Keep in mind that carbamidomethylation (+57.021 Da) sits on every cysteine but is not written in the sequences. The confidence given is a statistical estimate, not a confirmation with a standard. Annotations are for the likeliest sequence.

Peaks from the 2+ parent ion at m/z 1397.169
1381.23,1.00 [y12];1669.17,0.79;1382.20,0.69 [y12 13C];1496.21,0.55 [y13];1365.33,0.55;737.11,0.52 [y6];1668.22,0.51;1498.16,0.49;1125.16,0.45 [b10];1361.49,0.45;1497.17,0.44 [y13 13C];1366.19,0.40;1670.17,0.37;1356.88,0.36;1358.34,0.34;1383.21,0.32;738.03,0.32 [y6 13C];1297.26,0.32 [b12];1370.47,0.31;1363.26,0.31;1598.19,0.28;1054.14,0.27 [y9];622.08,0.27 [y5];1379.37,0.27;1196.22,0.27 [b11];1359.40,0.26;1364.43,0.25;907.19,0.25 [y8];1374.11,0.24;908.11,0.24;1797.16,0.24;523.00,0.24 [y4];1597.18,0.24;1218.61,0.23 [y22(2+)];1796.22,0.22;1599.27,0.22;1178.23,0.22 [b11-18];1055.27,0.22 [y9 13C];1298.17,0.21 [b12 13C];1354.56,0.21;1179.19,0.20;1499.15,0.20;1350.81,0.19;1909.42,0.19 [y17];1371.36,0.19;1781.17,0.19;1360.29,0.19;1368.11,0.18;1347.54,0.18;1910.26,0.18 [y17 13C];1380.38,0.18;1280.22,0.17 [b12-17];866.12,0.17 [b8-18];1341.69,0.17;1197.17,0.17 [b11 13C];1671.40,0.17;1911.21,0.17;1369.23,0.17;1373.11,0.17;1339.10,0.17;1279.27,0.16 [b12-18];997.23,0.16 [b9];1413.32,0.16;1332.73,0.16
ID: ELDGIQVELQATDPTEM[+15.9949]GLDVFNSR [high, 99%]
Share of listed intensity explained: 41% | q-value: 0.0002

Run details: Cleavage enzyme: trypsin. For these spectra the fragmentation method was CID. Fragment tolerance: 0.5 m/z.